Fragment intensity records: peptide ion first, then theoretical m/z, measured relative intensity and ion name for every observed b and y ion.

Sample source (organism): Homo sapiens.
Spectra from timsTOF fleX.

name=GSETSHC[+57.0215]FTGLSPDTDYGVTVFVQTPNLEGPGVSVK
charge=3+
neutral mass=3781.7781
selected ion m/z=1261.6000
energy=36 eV
586.3559: 48.4 y6
643.3774: 45.3 y7
1006.4205: 57.9 b19^2
1096.5997: 22.1 y11
1264.5262: 12.6 b12
1293.5763: 58.9 b24^2
1344.1001: 100.0 b25^2

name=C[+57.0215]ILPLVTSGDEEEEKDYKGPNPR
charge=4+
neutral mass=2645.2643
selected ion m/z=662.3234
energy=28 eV
274.1220: 100.0 b2
387.2061: 30.9 b3
537.7881: 82.5 y9^2
540.2889: 54.6 y5
597.3429: 51.5 b5
666.8307: 86.6 y11^2
668.3839: 67.0 y6
696.4113: 83.5 b6
797.4590: 23.7 b7
853.3868: 72.1 y14^2
881.8976: 84.5 y15^2
925.4136: 68.0 y16^2
975.9374: 82.5 y17^2
1025.4717: 67.0 y18^2
1082.5094: 63.9 b19^2

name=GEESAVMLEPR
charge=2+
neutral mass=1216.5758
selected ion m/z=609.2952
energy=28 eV
272.1717: 53.4 y2
316.1139: 68.3 b3
401.2143: 50.7 y3
403.1460: 32.4 b4
474.1831: 54.7 b5
514.2984: 50.7 y4
573.2515: 62.8 b6
645.3389: 72.3 y5
704.2920: 48.0 b7
744.4073: 100.0 y6
815.4444: 22.3 y7
817.3760: 50.0 b8
902.4764: 39.9 y8
946.4186: 6.8 b9
1031.5190: 33.1 y9

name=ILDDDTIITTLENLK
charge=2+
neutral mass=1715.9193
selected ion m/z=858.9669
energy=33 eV
374.2398: 40.2 y3
457.2293: 48.8 b4
503.2824: 30.7 y4
572.2562: 42.5 b5
673.3039: 42.5 b6
717.4141: 47.2 y6
786.3880: 62.2 b7
818.4618: 100.0 y7
899.4720: 29.9 b8
931.5459: 39.4 y8
1000.5197: 25.2 b9
1044.6299: 30.7 y9
1101.5674: 42.5 b10
1214.6515: 31.5 b11
1375.7314: 37.8 y12

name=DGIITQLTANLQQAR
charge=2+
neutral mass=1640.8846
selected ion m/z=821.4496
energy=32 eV
399.2238: 100.0 b4
741.4141: 73.8 b7
800.4373: 98.3 y7
842.4618: 77.1 b8
901.4850: 31.2 y8
1142.6277: 75.4 y10

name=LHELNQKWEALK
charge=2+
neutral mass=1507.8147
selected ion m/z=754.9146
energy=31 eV
251.1503: 100.0 b2
260.1969: 81.9 y2
863.4734: 86.8 b7
902.5094: 59.0 y7
1129.6365: 72.3 y9
1178.5953: 14.5 b9
1362.7164: 83.2 b11

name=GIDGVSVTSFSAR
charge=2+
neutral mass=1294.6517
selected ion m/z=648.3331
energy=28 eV
286.1397: 100.0 b3
442.2296: 69.8 b5
480.2565: 73.6 y4
529.2617: 44.3 b6
567.2885: 46.2 y5
628.3301: 47.2 b7
668.3362: 45.3 y6
729.3777: 10.4 b8
767.4046: 36.8 y7
854.4366: 74.5 y8
953.5051: 65.1 y9
963.4782: 12.3 b10
1010.5266: 60.4 y10
1125.5535: 8.5 y11

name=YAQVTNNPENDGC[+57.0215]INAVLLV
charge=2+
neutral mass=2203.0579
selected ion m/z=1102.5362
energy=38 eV
363.1663: 81.1 b3
443.3228: 100.0 y4
563.2824: 44.4 b5
791.3682: 51.1 b7
958.5390: 80.0 y9
1131.5065: 26.7 b10
1576.6697: 51.1 b14

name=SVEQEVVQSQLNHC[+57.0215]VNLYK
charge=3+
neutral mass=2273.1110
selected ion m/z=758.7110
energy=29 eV
316.1503: 13.3 b3
444.2089: 84.4 b4
524.2557: 48.9 y8^2
573.2515: 73.3 b5
580.7977: 33.3 y9^2
644.8270: 58.5 y10^2
672.3199: 68.9 b6
688.3430: 62.2 y11^2
752.3723: 100.0 y12^2
771.3883: 94.8 b7
801.9065: 84.4 y13^2
851.4407: 79.2 y14^2
899.4469: 20.0 b8
915.9620: 64.5 y15^2
979.9913: 80.0 y16^2
1044.5126: 47.4 y17^2
1047.5040: 48.9 y8
1160.5881: 22.2 y9

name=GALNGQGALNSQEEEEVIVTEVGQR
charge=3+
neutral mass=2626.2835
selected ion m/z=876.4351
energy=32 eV
303.1775: 54.2 y2
360.1990: 34.0 y3
459.2674: 17.0 y4
565.3142: 77.8 y10^2
588.3100: 100.0 y5
689.3577: 74.5 y6
694.3568: 45.1 y12^2
788.4261: 43.8 y7
822.9074: 62.1 y14^2
901.5101: 31.4 y8
979.9869: 63.4 y17^2
1000.5786: 41.2 y9
1108.0455: 13.1 y20^2
1129.6212: 32.7 y10

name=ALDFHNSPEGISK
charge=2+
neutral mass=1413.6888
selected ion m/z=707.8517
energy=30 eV
300.1554: 59.3 b3
584.2827: 62.8 b5
630.3457: 100.0 y6
698.3256: 84.9 b6
717.3777: 14.0 y7
785.3577: 25.6 b7
831.4207: 20.9 y8
1068.4745: 10.5 b10
1181.5586: 31.4 b11
1230.5750: 39.5 y11

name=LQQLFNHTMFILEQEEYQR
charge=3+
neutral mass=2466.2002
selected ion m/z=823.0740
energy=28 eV
303.1775: 22.5 y2
466.2408: 30.6 y3
491.2173: 36.8 y7^2
547.7593: 58.8 y8^2
557.2791: 45.5 b9^2
595.2834: 83.3 y4
604.3013: 60.7 y9^2
630.8134: 5.3 b10^2
687.3553: 74.2 b11^2
724.3260: 88.0 y5
743.8974: 36.8 b12^2
744.4039: 48.8 b6
808.4187: 22.5 b13^2
852.3846: 24.4 y6
872.4480: 26.8 b14^2
936.9693: 42.6 b15^2
981.4272: 28.7 y7
982.5105: 24.9 b8
992.9647: 22.5 y15^2
1001.4906: 100.0 b16^2
1049.5067: 36.8 y16^2
1083.0222: 35.4 b17^2
1094.5112: 25.4 y8
1113.5360: 25.8 y17^2
1113.5510: 13.9 b9
1147.0515: 13.9 b18^2
1207.5953: 31.6 y9
1260.6194: 9.6 b10
1354.6638: 25.8 y10
1373.7035: 30.6 b11
1485.7042: 18.2 y11

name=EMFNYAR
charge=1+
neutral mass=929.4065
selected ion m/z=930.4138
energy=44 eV
261.0904: 64.5 b2
408.1588: 100.0 b3
523.2623: 38.2 y4
685.2650: 68.4 b5
801.3712: 90.8 y6

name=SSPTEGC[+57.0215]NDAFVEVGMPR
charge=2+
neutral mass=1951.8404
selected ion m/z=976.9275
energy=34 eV
460.2337: 89.8 y4
502.2144: 84.1 b5
688.3447: 78.3 y6
833.3094: 58.0 b8
934.4815: 76.8 y8
948.3364: 63.8 b9
1005.5186: 100.0 y9
1019.3735: 14.5 b10
1394.5529: 82.6 b13